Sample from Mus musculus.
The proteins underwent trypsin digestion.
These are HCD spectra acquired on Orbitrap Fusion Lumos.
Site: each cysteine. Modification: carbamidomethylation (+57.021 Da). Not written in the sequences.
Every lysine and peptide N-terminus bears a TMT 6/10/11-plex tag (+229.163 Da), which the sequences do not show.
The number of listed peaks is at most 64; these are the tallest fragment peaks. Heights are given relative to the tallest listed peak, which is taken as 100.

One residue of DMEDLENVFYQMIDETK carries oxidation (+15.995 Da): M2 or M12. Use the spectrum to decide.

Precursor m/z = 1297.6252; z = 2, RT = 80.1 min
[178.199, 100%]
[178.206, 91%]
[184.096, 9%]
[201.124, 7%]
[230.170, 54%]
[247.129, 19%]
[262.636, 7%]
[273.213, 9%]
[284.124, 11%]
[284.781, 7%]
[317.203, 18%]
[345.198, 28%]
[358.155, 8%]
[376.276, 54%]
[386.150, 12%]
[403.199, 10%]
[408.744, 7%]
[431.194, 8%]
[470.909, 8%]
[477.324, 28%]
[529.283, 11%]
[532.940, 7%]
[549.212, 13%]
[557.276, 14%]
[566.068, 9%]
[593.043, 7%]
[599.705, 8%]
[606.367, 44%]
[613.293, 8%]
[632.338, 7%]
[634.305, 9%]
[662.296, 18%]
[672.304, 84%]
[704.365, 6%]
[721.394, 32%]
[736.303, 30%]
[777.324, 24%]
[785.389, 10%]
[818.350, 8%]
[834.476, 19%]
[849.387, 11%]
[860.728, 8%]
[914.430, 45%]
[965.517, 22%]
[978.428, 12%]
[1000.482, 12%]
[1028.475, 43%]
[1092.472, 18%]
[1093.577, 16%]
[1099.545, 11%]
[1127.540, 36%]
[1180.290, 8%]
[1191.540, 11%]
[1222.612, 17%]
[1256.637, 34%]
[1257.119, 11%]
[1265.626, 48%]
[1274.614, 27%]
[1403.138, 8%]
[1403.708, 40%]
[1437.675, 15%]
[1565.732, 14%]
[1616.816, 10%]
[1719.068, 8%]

The site that agrees with b4+ at 736.303, y8+ at 1256.637 and y9+ at 1403.708 is M2 and not M12. The residue carrying it is M2: DM[+15.9949]EDLENVFYQMIDETK.

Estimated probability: 99%
Peaks accounted for:
- b4-CH4SO+, 672.304
- tag ion, 230.170
- y1+, 376.276
- precursor-CH4SO++, 1265.626
- b6-CH4SO+, 914.430
- y3+, 606.367
- b7-CH4SO+, 1028.475
- y9+, 1403.708
- b8-CH4SO+, 1127.540
- y8+, 1256.637
- y4+, 721.394
- b4+, 736.303
- b1+, 345.198
- y2+, 477.324
- b9-CH4SO+, 1274.614
- y6+, 965.517
- y5+, 834.476
- b7+, 1092.472
- a1+, 317.203
- y7+, 1093.577
- b10-CH4SO+, 1437.675
- b3-CH4SO+, 557.276
- b11-CH4SO+, 1565.732
- b6+, 978.428
- b5+, 849.387
- b8+, 1191.540
- y11+, 1616.816
- b5-CH4SO+, 785.389
- y4-NH3+, 704.365